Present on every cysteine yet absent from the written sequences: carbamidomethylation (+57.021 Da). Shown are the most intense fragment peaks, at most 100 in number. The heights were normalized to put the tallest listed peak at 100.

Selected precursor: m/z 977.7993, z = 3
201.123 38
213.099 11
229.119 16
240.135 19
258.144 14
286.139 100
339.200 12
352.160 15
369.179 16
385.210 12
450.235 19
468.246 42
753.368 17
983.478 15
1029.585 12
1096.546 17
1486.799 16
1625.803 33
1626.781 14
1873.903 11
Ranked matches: {"EGVVTVEESQTFGTELELTEGMRFDK": "90%"}
Mods: none
Precursor error: -3.2 ppm
Intensity explained: 70%
Bonds covered: 7 of 25
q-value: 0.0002
Precursor neutral mass: 2930.376 Da
Residues the ladder does not order: E1-V3, T5-Q10, T11-F12, G13-E17, T19-E20, G21-K26
Assigned peaks:
* 201.123 = int VT
* 229.119 = int VE
* 258.144 = a3
* 286.139 = b3
* 385.210 = b4
* 468.246 = b5-H2O
* 753.368 = y6
* 983.478 = y8
* 1096.546 = y9
* 1625.803 = y14
* 1873.903 = y16

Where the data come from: The sample under study is from Microbacterium sp. Experimental condition: strain: HG3. Digestion was done with trypsin. The mass spectrometer was Q Exactive HF.